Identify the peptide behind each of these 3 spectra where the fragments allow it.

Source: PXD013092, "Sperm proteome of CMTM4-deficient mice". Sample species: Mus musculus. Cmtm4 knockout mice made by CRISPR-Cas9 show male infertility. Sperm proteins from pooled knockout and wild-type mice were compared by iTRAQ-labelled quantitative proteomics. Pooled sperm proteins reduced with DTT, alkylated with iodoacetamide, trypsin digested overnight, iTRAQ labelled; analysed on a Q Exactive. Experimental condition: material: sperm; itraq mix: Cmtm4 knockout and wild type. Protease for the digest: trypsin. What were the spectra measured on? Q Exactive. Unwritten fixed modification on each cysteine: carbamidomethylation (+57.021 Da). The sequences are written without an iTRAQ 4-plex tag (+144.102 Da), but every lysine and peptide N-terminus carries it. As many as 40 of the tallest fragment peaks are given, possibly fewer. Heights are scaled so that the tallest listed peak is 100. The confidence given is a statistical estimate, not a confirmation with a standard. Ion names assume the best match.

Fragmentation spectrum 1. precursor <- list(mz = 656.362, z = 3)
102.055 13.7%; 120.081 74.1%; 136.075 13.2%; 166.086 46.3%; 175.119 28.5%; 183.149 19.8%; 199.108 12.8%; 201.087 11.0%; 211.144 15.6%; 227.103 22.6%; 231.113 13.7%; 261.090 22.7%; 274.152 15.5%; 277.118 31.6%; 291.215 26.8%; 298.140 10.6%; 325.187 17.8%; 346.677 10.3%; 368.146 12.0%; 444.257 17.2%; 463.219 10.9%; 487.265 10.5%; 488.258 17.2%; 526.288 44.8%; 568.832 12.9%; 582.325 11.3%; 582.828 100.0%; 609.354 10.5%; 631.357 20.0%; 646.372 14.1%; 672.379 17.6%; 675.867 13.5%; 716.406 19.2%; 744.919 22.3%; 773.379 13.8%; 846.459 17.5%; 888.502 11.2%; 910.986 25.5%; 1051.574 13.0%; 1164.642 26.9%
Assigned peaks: 102.055 [imm(E)], 120.081 [imm(F)], 136.075 [imm(Y)], 166.086 [y1], 183.149 [int. LP-CO], 201.087 [int. AE], 211.144 [int. LP], 277.118 [y2-H2O], 325.187 [int. PIGG], 487.265 [b3], 526.288 [b6^2], 582.828 [b7^2], 631.357 [b8^2], 716.406 [b10^2], 744.919 [b11^2], 846.459 [y14-NH3^2], 888.502 [b5], 1051.574 [b6], 1164.642 [b7]
ID: NLDKEYLPIGGLAEF - high, 99%
Bonds covered: 8 of 14 | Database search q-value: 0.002

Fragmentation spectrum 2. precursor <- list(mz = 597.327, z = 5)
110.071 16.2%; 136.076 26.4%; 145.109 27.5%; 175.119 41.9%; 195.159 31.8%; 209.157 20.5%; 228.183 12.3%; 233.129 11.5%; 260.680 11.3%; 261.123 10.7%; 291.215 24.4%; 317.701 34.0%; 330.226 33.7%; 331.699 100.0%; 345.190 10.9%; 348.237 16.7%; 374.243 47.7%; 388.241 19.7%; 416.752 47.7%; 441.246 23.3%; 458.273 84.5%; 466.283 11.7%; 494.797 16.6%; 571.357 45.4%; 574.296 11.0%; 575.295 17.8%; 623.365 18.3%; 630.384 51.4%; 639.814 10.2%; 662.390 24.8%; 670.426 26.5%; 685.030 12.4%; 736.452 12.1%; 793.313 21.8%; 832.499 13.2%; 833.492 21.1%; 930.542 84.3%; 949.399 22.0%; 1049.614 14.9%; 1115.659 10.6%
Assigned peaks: 136.076 [imm(Y)], 145.109 [whole tag], 175.119 [y1], 209.157 [b1^2], 233.129 [int. PY-CO], 261.123 [int. PY], 330.226 [int. GK], 331.699 [b3^2], 388.241 [b4^2], 416.752 [b5^2], 441.246 [y4-NH3], 458.273 [y4], 466.283 [b6^2], 494.797 [b7^2], 571.357 [y5], 575.295 [b13^3], 630.384 [y10^2], 662.390 [b3], 670.426 [y6], 685.030 [b15^3], 832.499 [b5], 833.492 [y7], 930.542 [y8]
ID: KMNLGVGAYR[Deamidated]DDNGKPYVLPSVR - medium, 65% / KMNLGVGAYRDDN[Deamidated]GKPYVLPSVR - very low, 30%
Positional isomers that this scan does not fully resolve.

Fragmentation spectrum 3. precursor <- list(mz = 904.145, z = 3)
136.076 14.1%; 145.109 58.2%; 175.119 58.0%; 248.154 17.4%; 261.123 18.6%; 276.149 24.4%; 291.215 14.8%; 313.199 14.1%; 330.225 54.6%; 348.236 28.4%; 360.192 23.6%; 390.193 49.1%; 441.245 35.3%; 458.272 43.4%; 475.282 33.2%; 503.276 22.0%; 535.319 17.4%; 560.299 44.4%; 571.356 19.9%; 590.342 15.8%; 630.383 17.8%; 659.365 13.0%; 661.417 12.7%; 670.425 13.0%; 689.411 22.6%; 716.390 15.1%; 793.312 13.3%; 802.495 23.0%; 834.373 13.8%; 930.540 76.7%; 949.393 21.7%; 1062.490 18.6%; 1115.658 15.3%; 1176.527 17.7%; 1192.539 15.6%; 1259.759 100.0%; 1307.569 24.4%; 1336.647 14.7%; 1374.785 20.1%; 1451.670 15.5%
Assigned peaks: 136.076 [imm(Y)], 145.109 [whole tag], 175.119 [y1], 248.154 [a1], 261.123 [int. PY], 276.149 [b1], 330.225 [int. GK], 360.192 [int. PYV], 390.193 [b2], 441.245 [y4-NH3], 458.272 [y4], 475.282 [a3], 503.276 [b3], 560.299 [b4], 571.356 [y5], 590.342 [int. GKPY], 630.383 [y10^2], 659.365 [b5], 670.425 [y6], 716.390 [b6], 930.540 [y8], 1259.759 [y10], 1336.647 [b11], 1374.785 [y11], 1451.670 [b12]
ID: MNLGVGAYRDDN[Deamidated]GKPYVLPSVR - high, 99%
Bonds covered: 13 of 21 | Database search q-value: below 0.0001